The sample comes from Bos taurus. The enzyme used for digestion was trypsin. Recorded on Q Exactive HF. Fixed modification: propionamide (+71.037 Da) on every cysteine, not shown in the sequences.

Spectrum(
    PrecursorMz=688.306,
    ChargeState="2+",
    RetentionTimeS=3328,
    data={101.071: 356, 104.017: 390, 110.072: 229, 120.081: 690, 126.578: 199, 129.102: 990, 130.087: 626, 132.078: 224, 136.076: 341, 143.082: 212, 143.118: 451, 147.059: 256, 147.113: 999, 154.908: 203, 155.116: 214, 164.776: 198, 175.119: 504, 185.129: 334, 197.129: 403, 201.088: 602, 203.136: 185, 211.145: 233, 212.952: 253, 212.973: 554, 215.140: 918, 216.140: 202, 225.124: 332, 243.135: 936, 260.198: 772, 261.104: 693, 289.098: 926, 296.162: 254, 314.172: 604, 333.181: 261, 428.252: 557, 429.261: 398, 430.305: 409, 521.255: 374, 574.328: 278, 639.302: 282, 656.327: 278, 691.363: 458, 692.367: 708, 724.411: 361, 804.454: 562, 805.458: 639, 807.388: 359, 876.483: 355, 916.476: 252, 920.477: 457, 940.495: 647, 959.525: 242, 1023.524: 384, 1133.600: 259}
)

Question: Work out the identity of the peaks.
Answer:
  147.113 y1 +K
  260.198 y2 +I
  430.305 y4 +GL
  724.411 y6 +FM(ox)
  940.495 y8 +SE
  289.098 b2 +NC
  129.102 y1-H2O
  130.087 y1-NH3
  876.483 y8-CH4SO
  1023.524 y9-CH4SO
  261.104 a2
  120.081 F immonium

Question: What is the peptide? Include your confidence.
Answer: NCM(ox)SEFM(ox)GLIK
Confidence in the match: 0.99

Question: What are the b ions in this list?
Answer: b2.

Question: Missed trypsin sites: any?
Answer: There are none.

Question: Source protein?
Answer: Homogentisate 1,2-dioxygenase (HGD, A0A3Q1N7G4), residues 404 to 414.